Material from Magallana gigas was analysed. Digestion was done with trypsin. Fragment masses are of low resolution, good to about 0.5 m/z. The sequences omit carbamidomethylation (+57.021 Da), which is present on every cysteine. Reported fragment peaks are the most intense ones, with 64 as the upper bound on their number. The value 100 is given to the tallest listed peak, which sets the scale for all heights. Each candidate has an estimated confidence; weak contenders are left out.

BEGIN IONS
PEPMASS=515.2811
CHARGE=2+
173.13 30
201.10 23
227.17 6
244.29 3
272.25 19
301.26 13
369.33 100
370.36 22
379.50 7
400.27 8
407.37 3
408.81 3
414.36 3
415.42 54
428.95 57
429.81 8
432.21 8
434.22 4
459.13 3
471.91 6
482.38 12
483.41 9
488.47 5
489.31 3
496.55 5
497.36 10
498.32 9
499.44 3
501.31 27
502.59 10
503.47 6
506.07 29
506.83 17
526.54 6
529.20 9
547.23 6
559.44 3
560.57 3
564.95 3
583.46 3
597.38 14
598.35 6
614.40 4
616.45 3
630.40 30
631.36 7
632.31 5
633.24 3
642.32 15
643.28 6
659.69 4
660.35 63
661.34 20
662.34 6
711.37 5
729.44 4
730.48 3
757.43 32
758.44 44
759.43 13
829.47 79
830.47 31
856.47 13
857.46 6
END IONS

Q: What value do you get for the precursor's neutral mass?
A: Subtract 1.00728 from the m/z and multiply the result by 2: 1028.548 Da.

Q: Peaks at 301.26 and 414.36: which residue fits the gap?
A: The difference is 113.10, which corresponds to leucine or isoleucine (L/I), residue mass 113.08.

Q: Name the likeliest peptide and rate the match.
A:
1. SLAQESLGPK | confident, 99%

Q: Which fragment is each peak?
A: a2 (173.13); b2 (201.10); y2-NH3 (227.17); b3 (272.25); y3 (301.26); b4 (400.27); y4 (414.36); y8++ (415.42); y5 (501.31); b5 (529.20); b6 (616.45); y6 (630.40); y6 isotope (631.36); b7-H2O (711.37); b7 (729.44); y7 (758.44); y7 isotope (759.43); y8 (829.47); y8 isotope (830.47)

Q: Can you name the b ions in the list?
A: b2, b3, b4, b5, b6 and b7.